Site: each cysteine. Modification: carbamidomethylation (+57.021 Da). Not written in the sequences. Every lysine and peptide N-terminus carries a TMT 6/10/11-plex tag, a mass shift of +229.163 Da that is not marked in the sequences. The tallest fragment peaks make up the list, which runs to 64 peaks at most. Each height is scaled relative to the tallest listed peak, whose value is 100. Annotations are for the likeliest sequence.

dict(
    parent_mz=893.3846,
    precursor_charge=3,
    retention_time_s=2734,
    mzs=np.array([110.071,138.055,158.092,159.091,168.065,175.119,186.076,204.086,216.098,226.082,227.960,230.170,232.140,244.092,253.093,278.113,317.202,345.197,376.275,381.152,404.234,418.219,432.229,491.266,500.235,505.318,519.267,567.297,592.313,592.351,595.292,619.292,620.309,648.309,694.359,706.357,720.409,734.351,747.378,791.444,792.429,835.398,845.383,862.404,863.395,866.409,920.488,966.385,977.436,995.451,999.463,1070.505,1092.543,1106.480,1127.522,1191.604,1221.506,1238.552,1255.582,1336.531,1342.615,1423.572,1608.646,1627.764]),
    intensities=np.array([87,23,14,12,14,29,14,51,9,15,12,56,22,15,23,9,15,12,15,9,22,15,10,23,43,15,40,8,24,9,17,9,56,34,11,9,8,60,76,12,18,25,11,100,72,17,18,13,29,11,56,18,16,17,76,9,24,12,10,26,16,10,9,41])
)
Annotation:
175.119	y1 +R
232.140	y2 +G
418.219	y3 +W
519.267	y4 +T
648.309	y5 +E
747.378	y6 +V
862.404	y7 +D
999.463	y8 +H
500.235	y8++
1070.505	y9 +A
1127.522	y10 +G
1255.582	y11 +Q
1342.615	y12 +S
317.202	b1 +S
404.234	b2 +S
491.266	b3 +S
620.309	b4 +E
734.351	b5 +N
863.395	b6 +E
977.436	b7 +N
1106.480	b8 +E
1221.506	b9 +D
1336.531	b10 +D
1423.572	b11 +S
1608.646	b13 +QG
966.385	b16++ +AHD
158.092	y1-NH3
1238.552	y11-NH3
619.292	y11-H2O++
845.383	b6-H2O
592.313	a4
706.357	a5
835.398	a6
216.098	SQ internal
226.082	EN-H2O internal
244.092	EN internal
253.093	HD internal
381.152	GAHD internal
110.071	Imm-H
159.091	Imm-W
230.170	tag ion
Best candidate: SSSENENEDDSQGAHDVETWGR
Confidence: confident, 99%
Formula: C104[13C]4H161N32[15N]O47
Calculated monoisotopic mass: 2677.1327 Da
Mass error: -0.3 ppm
Explained intensity: 77%
Backbone bonds with an ion: 21 of 21
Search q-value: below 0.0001
From protein: ATP-dependent RNA helicase abstrakt (abs, Q9V3C0)
Neutral mass: 2677.132 Da
Stretches of unproven order: none

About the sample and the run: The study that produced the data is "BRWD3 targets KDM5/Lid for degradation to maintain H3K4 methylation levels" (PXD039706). The sample comes from Drosophila melanogaster. Recorded for this sample: material: embryos; time: 18-24 h after egg laying; extract: anti-HA immunoprecipitation; mixed conditions: BRWD3-HA IP and Oregon-R control IP, 3 replicates each. The sample was digested using trypsin. Recorded with HCD fragmentation (instrument: Orbitrap Fusion).